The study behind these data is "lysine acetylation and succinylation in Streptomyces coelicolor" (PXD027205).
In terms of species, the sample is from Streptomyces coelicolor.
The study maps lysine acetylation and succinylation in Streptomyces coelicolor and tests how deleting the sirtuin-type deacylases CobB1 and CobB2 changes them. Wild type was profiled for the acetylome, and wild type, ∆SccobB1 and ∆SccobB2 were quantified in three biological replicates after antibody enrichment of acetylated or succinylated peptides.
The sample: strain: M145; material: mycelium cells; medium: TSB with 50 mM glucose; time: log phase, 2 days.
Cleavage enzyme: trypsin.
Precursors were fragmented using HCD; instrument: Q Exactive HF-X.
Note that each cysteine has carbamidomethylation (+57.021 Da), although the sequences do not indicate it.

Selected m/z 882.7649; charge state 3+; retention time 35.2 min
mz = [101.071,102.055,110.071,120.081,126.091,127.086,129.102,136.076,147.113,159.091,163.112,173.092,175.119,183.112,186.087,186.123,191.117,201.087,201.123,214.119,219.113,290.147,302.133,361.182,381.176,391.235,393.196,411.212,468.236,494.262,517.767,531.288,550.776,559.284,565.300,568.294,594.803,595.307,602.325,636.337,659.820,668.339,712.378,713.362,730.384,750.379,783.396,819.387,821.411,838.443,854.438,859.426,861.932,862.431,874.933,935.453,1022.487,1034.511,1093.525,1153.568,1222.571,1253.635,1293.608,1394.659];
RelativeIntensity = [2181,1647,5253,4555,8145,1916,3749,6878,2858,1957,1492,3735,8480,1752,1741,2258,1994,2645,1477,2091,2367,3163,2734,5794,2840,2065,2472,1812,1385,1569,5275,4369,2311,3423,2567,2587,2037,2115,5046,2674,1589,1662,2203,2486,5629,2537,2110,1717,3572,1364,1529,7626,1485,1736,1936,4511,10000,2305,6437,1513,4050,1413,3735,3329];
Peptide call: FAPPADLAANANVTAEAYEQAK[+42.0106]ADR (confident, 99%)
Formula: C115H176N32O40
Theoretical neutral mass: 2645.2722 Da
Share of listed intensity explained: 64%
Protein's organism: Streptomyces coelicolor
Measured neutral mass: 2645.273 Da
Residues whose order the peaks leave open: F1-A2, P3-A8, N10-N12
What each peak is: 175.119 y1 | 290.147 y2 | 361.182 y3 | 531.288 y4 | 602.325 y5 | 730.384 y6 | 859.426 y7 | 1022.487 y8 | 1093.525 y9 | 1222.571 y10 | 1293.608 y11 | 1394.659 y12 | 219.113 b2 | 783.396 b8 | 854.438 b9 | 1153.568 b12 | 713.362 y6-17 | 191.117 a2 | 173.092 int. TA | 183.112 int. VT-18 | 186.087 int. AN | 186.123 int. NV-28 | 201.087 int. AE | 201.123 int. VT | 214.119 int. NV | 302.133 int. TAE | 381.176 int. PPAD | 494.262 int. PPADL | 565.300 int. PPADLA | 101.071 Imm-Q | 102.055 Imm-E | 120.081 Imm-F | 126.091 Imm-K(ac)-17 | 136.076 Imm-Y